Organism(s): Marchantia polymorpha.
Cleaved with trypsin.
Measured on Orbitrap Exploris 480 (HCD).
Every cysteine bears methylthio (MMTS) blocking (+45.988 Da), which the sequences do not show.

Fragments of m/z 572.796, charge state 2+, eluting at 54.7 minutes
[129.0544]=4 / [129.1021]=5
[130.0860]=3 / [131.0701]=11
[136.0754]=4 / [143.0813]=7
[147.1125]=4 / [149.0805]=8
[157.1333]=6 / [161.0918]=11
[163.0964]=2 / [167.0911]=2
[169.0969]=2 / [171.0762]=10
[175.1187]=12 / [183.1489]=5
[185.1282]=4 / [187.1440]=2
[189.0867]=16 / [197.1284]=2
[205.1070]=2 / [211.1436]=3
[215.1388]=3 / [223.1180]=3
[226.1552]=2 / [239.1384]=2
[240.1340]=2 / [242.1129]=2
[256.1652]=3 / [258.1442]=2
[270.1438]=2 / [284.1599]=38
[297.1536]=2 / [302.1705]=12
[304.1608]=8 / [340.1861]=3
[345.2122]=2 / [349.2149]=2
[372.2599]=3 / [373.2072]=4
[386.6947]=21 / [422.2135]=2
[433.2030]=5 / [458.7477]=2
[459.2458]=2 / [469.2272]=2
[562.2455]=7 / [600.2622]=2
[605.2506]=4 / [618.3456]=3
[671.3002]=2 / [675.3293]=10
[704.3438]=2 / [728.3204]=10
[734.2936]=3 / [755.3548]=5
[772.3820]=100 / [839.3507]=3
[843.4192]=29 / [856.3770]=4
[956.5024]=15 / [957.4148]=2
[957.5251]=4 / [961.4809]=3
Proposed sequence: STLAPLEEER (prob. 99%)
Mods: none
Formula: C48H81N13O19
Theoretical neutral mass: 1143.5772 Da
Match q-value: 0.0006
Neutral mass: 1143.577 Da
Cleavage: one end was not made by the enzyme
Order not shown by the fragments: S1-T2
Marked peaks: {"175.1187": "y1 +R", "304.1608": "y2 +E", "433.2030": "y3 +E", "562.2455": "y4 +E", "675.3293": "y5 +L", "772.3820": "y6 +P", "386.6947": "y6++", "843.4192": "y7 +A", "422.2135": "y7++", "956.5024": "y8 +L", "189.0867": "b2 +ST", "302.1705": "b3 +L", "373.2072": "b4 +A", "755.3548": "y6-NH3", "171.0762": "b2-H2O", "284.1599": "b3-H2O", "161.0918": "a2", "345.2122": "a4", "157.1333": "LA-CO internal", "169.0969": "AP internal", "183.1489": "PL-CO internal", "185.1282": "LA internal", "187.1440": "TL-CO internal", "197.1284": "TL-H2O internal", "211.1436": "PL internal", "215.1388": "TL internal", "340.1861": "PLE internal", "469.2272": "PLEE internal"}